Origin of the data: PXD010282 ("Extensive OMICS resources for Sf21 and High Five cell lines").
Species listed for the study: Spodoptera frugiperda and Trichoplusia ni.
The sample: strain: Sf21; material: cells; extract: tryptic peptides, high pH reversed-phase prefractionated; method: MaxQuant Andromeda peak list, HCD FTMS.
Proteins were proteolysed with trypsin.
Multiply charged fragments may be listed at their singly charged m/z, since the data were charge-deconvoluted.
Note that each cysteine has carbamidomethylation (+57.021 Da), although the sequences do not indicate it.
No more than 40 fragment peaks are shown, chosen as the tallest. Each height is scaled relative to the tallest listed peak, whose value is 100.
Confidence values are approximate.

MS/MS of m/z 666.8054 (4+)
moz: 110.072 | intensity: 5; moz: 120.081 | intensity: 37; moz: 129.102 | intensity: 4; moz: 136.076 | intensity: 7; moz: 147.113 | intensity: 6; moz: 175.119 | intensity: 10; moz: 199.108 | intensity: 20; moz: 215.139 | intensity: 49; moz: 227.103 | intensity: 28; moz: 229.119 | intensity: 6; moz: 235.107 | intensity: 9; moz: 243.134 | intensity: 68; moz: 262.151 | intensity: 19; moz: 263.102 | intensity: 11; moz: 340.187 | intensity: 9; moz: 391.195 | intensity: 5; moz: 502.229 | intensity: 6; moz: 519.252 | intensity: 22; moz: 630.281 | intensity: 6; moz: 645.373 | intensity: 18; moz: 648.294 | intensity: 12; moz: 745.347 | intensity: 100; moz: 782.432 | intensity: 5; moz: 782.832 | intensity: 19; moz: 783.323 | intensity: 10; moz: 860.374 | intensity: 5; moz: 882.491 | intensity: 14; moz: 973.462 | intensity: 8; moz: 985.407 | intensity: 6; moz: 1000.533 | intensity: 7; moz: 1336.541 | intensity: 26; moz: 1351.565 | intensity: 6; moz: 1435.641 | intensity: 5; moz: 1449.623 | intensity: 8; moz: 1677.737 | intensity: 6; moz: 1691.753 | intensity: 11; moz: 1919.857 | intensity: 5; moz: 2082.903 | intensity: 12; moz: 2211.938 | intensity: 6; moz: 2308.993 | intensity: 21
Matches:
#1 IEIPELAEECQLIDLDPEQESR with a calcium ion in place of two protons (+37.947 Da) (unlocalised) [0.90]
Precursor neutral mass: 2663.192 Da
Peak annotations: y1 = 175.119; y2 = 262.151; y3 = 391.195; y4 = 519.252; y5 = 648.294; y6 = 745.347; y7 = 860.374; y8 = 973.462; y16²⁺ = 985.407; y17 = 2082.903; y18 = 2211.938; y19 = 2308.993; b2 = 243.134; b14 = 1691.753; b16 = 1919.857; y4-NH3 = 502.229; y5-H2O = 630.281; a2 = 215.139; PE-CO internal = 199.108; PE internal = 227.103; ID internal = 229.119; EIP internal = 340.187